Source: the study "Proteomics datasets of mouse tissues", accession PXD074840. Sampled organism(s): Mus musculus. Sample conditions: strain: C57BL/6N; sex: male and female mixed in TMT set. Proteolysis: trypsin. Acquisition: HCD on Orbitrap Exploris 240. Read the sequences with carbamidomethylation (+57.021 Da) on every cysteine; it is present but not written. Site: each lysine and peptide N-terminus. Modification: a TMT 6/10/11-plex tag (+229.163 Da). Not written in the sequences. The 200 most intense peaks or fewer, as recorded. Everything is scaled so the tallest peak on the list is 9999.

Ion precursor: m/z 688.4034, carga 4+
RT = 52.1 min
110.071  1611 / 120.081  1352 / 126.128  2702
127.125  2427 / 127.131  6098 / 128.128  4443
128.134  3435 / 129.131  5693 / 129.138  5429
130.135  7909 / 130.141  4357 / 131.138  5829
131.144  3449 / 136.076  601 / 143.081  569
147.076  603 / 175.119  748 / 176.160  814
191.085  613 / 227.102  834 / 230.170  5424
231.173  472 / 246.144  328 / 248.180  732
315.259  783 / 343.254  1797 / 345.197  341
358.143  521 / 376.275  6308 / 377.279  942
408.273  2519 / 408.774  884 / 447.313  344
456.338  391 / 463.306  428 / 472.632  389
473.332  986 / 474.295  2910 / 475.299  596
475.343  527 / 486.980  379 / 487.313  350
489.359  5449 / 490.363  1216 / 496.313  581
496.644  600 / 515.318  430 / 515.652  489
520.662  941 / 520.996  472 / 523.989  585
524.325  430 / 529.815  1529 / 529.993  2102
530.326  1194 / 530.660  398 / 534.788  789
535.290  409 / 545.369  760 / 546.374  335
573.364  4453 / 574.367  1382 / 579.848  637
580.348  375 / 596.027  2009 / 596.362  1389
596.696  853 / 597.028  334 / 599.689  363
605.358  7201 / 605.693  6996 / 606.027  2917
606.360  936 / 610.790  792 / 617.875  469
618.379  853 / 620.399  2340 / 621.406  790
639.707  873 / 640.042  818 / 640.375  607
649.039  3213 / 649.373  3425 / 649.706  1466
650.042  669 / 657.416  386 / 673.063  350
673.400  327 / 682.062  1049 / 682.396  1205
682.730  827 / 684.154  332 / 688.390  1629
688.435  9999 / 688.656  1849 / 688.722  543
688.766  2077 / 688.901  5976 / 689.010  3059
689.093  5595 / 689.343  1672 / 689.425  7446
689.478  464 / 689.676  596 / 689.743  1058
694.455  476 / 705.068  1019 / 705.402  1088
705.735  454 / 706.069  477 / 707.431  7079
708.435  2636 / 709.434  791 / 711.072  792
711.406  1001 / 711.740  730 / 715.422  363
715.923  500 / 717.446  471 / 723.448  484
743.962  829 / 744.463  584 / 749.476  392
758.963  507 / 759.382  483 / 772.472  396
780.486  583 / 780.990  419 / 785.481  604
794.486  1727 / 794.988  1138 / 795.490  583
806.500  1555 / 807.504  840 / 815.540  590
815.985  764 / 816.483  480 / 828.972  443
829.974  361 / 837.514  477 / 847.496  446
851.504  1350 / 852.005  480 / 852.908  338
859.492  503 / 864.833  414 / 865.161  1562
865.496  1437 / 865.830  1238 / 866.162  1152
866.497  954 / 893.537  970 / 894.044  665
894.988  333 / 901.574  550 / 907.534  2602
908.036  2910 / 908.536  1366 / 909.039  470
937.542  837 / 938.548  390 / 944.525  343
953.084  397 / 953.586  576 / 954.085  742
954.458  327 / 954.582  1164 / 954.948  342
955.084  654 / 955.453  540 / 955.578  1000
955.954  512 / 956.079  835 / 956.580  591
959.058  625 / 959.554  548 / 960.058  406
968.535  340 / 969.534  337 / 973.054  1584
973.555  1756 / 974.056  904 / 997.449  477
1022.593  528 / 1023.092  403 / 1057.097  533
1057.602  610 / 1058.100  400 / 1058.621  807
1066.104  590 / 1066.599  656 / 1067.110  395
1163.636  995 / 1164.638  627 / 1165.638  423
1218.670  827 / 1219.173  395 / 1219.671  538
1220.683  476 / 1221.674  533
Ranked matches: {"LKDQDKATPEMVSMLK": "99%"}
Modifications: only the fixed ones
Error: -1.8 ppm
Explained intensity: 61%
Backbone bonds with an ion: 12 of 15
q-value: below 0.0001
Assigned peaks:
- 126.128: reporter
- 127.125: reporter
- 127.131: reporter
- 128.128: reporter
- 128.134: reporter
- 129.131: reporter
- 129.138: reporter
- 130.135: reporter
- 130.141: reporter
- 131.138: reporter
- 131.144: reporter
- 227.102: internal PE
- 230.170: whole tag
- 231.173: whole tag M+1
- 315.259: a1
- 343.254: b1
- 358.143: internal PEM
- 376.275: y1
- 377.279: y1 M+1
- 408.273: b3²⁺
- 408.774: b3²⁺ M+1
- 472.632: b6³⁺
- 489.359: y2
- 490.363: y2 M+1
- 496.313: b7³⁺
- 496.644: b7³⁺ M+1
- 529.815: b5²⁺
- 529.993: b8³⁺
- 530.326: b8³⁺ M+1
- 530.660: b8³⁺ M+2
- 605.358: b10³⁺
- 605.693: b10³⁺ M+1
- 606.027: b10³⁺ M+2
- 606.360: b10³⁺ M+3
- 620.399: y3
- 621.406: y3 M+1
- 649.039: b11³⁺
- 649.373: b11³⁺ M+1
- 649.706: b11³⁺ M+2
- 650.042: b11³⁺ M+3
- 682.062: b12³⁺
- 682.396: b12³⁺ M+1
- 682.730: b12³⁺ M+2
- 684.154: precursor-NH3⁴⁺
- 689.425: y4-H2O
- 707.431: y4
- 708.435: y4 M+1
- 709.434: y4 M+2
- 711.072: b13³⁺
- 711.406: b13³⁺ M+1
- 711.740: b13³⁺ M+2
- 743.962: b7²⁺
- 744.463: b7²⁺ M+1
- 785.481: b8-H2O²⁺
- 794.486: b8²⁺
- 794.988: b8²⁺ M+1
- 795.490: b8²⁺ M+2
- 806.500: y5
- 807.504: y5 M+1
- 815.540: b3
- 907.534: b10²⁺
- 908.036: b10²⁺ M+1
- 908.536: b10²⁺ M+2
- 909.039: b10²⁺ M+3
- 937.542: y6
- 938.548: y6 M+1
- 968.535: y13²⁺
- 973.054: b11²⁺
- 973.555: b11²⁺ M+1
- 974.056: b11²⁺ M+2
- 1022.593: b12²⁺
- 1023.092: b12²⁺ M+1
- 1057.097: b13-H2O²⁺
- 1057.602: b13-H2O²⁺ M+1
- 1058.100: b13-H2O²⁺ M+2
- 1058.621: b5
- 1066.104: b13²⁺
- 1066.599: b13²⁺ M+1
- 1163.636: y8
- 1164.638: y8 M+1
- 1165.638: y8 M+2